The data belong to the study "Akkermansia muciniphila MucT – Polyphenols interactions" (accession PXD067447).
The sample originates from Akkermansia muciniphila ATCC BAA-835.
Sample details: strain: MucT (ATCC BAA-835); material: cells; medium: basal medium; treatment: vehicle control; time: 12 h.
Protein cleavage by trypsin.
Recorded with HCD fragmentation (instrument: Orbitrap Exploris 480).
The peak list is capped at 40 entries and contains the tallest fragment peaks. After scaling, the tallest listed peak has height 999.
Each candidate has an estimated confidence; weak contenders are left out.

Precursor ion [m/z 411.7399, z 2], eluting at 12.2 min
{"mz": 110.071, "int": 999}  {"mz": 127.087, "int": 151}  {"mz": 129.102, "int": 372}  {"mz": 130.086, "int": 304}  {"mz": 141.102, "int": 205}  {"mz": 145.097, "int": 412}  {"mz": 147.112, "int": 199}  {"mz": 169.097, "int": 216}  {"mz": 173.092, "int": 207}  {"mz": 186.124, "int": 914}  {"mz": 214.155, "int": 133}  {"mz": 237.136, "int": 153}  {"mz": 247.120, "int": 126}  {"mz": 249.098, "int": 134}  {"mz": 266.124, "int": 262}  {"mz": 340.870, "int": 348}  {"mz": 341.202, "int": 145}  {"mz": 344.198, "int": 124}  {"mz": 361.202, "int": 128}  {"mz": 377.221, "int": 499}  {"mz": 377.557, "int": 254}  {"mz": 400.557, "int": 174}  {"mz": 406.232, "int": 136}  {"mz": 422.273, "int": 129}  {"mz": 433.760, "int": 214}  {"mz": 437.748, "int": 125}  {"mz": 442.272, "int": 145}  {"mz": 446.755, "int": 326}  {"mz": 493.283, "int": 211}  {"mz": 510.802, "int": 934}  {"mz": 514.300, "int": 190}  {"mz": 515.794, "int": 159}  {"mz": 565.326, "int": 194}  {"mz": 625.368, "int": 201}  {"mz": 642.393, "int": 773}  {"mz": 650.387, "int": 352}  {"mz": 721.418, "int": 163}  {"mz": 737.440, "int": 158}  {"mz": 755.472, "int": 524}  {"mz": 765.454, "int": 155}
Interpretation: TADIFKK (99%)
Modifications: none; Precursor mass error: +0.7 ppm; Backbone bonds with an ion: 4 of 6; Source protein: Formate acetyltransferase (Amuc_1543, B2ULH7)
Fragment ions: 129.10 y(1)-H2O, 130.09 y(1)-NH3, 145.10 a(2), 147.11 y(1), 173.09 b(2), 422.27 y(3), 650.39 y(5), 721.42 y(6)